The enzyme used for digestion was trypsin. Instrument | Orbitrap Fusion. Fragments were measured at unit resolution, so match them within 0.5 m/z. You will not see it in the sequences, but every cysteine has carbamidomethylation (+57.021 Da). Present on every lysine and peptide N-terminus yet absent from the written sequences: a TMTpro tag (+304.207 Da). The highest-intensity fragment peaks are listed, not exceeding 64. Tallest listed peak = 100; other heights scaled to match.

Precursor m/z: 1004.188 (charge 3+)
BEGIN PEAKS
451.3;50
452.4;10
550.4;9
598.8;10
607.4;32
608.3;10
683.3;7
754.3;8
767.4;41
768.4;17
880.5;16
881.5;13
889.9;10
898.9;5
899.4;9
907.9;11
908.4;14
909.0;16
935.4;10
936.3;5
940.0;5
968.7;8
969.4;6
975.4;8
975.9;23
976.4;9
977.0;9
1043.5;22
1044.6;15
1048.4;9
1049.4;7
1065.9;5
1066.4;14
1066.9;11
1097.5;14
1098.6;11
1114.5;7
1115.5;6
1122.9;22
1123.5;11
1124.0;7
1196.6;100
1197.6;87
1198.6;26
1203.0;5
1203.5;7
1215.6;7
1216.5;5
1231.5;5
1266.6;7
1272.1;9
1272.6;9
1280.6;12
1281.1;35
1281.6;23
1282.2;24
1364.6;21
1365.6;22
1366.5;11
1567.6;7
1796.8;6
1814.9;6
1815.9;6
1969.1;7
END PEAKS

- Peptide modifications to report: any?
  None.

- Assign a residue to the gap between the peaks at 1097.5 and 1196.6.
  The observed gap, 99.1, agrees with the residue mass of valine (V), 99.1.

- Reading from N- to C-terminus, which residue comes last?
  It is lysine (K).

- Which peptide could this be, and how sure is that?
  TYNTNAQVPDSAGTATAYLCGVK (0.99)

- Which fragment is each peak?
  451.3: y1
452.4: y1 iso1
550.4: y2
598.8: b8^2+
607.4: y3
608.3: y3 iso1
683.3: b3
767.4: y4
768.4: y4 iso1
880.5: y5
908.4: y15^2+
940.0: b16-H2O^2+
969.4: b6
975.9: b17-H2O^2+ or b17-NH3^2+
1043.5: y6
1044.6: y6 iso1
1066.4: b18^2+
1097.5: b7
1098.6: b7 iso1
1122.9: b19^2+
1196.6: b8
1197.6: b8 iso1
1215.6: y8
1216.5: y8 iso1
1231.5: b21^2+
1272.1: b22-H2O^2+ or b22-NH3^2+
1281.1: b22^2+
1796.8: y15-H2O
1814.9: y15
1815.9: y15 iso1